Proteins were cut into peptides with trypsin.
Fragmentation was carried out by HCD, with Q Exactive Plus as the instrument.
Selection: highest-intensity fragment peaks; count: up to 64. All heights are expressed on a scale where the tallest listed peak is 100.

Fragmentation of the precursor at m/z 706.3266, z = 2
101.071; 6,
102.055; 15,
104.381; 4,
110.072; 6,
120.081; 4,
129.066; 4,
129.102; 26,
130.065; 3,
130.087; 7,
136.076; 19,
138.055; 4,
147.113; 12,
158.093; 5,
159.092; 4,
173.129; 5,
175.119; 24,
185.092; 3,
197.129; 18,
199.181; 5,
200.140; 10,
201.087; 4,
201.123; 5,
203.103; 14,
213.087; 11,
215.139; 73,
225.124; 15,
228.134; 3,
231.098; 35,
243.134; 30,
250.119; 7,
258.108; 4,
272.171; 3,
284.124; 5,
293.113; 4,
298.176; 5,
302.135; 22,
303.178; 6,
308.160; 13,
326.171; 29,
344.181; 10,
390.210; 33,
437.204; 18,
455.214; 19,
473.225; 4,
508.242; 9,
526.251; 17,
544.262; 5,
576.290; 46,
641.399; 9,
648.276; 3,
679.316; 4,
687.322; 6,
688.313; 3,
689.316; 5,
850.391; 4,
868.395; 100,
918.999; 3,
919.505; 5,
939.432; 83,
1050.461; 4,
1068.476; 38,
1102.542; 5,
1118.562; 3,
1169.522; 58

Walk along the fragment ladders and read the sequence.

The neutral mass is 1410.639 Da for the 2+ precursor at m/z 706.3266.

For the y series, read from the C-terminus and start from water plus a proton (19.018):
y1 175.119: +156.101 = R
y2 303.178: +128.059 = Q
y3 390.210: +87.032 = S
y4 576.290: +186.080 = W
y6 868.395: +292.105 = perhaps E + Y (order unknown)
y7 939.432: +71.037 = A
y8 1068.476: +129.044 = E
y9 1169.522: +101.046 = T
Mass difference, last y ion to MH+: 242.12 = perhaps E + L/I, or K + N (order unknown)

Take a proton (1.007) as the start and read the b series from the N-terminus:
b2 243.134: +242.127 = perhaps E + L/I, or K + N (order unknown)
b3 344.181: +101.047 = T
b4 473.225: +129.044 = E
b5 544.262: +71.037 = A

Together the steps give [242.127]TEA[292.105]WSQR, with each open stretch written as its mass.

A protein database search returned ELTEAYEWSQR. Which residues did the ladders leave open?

Gap 242.127 -> EL (242.127)
Gap 292.105 -> YE (292.106)
The peptide's calculated mass is 1410.642 Da.

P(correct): 99%
Peak identities: imm(Q) at 101.071 | a1 at 102.055 | imm(Y) at 136.076 | y1-NH3 at 158.093 | imm(W) at 159.092 | y1 at 175.119 | internal EA at 201.087 | internal TE-CO at 203.103 | internal TE-H2O at 213.087 | a2 at 215.139 | b2-H2O at 225.124 | internal TE at 231.098 | b2 at 243.134 | internal TEA-H2O at 284.124 | internal YE at 293.113 | internal TEA at 302.135 | y2 at 303.178 | b3-H2O at 326.171 | b3 at 344.181 | y3 at 390.210 | b4-H2O at 455.214 | b4 at 473.225 | b5-H2O at 526.251 | b5 at 544.262 | y4 at 576.290 | y5-H2O at 687.322 | b6-H2O at 689.316 | y6-H2O at 850.391 | y6 at 868.395 | y7 at 939.432 | y8-H2O at 1050.461 | y8 at 1068.476 | y9 at 1169.522